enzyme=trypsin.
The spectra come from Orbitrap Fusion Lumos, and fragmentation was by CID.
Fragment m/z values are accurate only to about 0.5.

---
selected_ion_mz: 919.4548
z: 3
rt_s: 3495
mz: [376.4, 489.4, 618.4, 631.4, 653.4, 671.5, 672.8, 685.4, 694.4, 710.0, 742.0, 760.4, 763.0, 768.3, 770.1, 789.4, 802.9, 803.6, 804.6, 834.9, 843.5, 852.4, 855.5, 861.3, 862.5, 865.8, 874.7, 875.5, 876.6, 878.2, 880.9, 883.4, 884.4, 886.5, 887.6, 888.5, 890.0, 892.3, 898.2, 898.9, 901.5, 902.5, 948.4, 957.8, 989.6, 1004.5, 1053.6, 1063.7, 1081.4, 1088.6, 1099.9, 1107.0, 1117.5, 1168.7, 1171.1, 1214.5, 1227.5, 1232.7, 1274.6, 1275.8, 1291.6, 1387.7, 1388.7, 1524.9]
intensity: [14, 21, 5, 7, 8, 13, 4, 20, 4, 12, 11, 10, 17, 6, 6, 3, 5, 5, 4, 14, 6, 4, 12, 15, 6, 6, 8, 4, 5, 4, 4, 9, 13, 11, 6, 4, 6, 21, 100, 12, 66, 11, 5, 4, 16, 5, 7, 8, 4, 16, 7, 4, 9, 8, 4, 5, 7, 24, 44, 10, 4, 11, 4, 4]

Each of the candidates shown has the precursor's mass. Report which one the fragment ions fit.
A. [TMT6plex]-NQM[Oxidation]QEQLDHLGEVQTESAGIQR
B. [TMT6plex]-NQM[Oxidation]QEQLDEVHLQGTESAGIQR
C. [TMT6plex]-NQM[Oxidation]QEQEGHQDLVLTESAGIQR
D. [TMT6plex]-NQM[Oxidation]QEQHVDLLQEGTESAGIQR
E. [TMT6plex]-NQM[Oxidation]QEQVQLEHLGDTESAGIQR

Answer: A
Match counts for b and y ions: 25 for A, 16 for B, 12 for C, 12 for D and 13 for E.

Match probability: 0.99
Ion assignments:
- y6, 631.4
- b9^2 or y13-H2O^2, 685.4
- y13^2, 694.4
- b10^2, 742.0
- y7, 760.4
- y14^2, 763.0
- b12^2, 834.9
- y8-H2O, 843.5
- y8, 861.3
- b5, 876.6
- b13^2, 884.4
- y9, 989.6
- b6, 1004.5
- b16^2, 1063.7
- y10, 1088.6
- b17^2, 1107.0
- b7, 1117.5
- b19^2, 1171.1
- b8-H2O, 1214.5
- b8, 1232.7
- y12, 1274.6
- y12 iso1, 1275.8
- b21^2, 1291.6
- y13, 1387.7
- y13 iso1, 1388.7
- y14, 1524.9